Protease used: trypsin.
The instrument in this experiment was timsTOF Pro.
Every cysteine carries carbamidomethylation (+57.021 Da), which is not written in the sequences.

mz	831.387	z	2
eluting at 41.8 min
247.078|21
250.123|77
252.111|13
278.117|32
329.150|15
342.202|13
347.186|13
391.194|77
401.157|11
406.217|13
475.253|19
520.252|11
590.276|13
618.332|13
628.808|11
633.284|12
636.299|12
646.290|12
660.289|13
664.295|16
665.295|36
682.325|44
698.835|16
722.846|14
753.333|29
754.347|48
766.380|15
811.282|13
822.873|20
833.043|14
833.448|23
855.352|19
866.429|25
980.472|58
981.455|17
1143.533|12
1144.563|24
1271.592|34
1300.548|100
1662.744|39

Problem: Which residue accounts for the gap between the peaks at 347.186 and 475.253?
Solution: Taking the difference yields 128.067, in agreement with glutamine (Q), residue mass 128.059.

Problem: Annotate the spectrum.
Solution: b3+ at 391.194 | a2+ at 250.123 | y8+ at 980.472 | b5+ at 682.325 | b5-NH3+ at 665.295 | y10+ at 1271.592 | b2+ at 278.117 | y6+ at 753.333 | y7+ at 866.429 | precursor-NH3++ at 822.873 | y4+ at 475.253 | y5+ at 590.276 | y3+ at 347.186 | y9+ at 1143.533 | y10++ at 636.299

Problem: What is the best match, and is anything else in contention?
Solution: {"NYLQYNLYDQAEK": "99%"}

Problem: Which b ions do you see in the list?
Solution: b2, b3 and b5.